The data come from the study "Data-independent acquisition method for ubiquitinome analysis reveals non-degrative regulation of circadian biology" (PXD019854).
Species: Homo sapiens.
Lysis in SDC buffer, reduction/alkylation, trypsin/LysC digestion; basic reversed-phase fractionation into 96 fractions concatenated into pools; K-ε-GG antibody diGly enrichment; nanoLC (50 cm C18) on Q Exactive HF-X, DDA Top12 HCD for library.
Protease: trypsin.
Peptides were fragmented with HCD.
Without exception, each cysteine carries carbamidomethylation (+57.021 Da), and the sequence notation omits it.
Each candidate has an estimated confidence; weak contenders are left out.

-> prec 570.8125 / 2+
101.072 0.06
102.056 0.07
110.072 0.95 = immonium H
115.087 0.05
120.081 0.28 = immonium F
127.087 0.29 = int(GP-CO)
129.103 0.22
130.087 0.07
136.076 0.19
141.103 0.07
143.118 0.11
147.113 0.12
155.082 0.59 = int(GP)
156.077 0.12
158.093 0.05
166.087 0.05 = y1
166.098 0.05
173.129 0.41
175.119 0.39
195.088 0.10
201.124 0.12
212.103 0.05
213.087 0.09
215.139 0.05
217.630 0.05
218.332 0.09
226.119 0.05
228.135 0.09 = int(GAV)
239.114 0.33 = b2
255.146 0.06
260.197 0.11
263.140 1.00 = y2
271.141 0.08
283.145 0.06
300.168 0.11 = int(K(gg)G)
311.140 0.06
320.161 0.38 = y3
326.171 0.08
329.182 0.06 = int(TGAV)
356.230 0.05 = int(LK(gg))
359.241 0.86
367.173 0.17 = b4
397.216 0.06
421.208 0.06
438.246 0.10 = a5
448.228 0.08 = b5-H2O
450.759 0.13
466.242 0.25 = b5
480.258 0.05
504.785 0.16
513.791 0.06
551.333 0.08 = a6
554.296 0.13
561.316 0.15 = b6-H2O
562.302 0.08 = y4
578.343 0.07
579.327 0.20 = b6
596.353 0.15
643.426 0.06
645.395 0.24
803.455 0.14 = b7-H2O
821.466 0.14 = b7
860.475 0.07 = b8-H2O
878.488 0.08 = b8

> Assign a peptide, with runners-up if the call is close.
HTGAVLK(gg)GPF
Probability: 0.99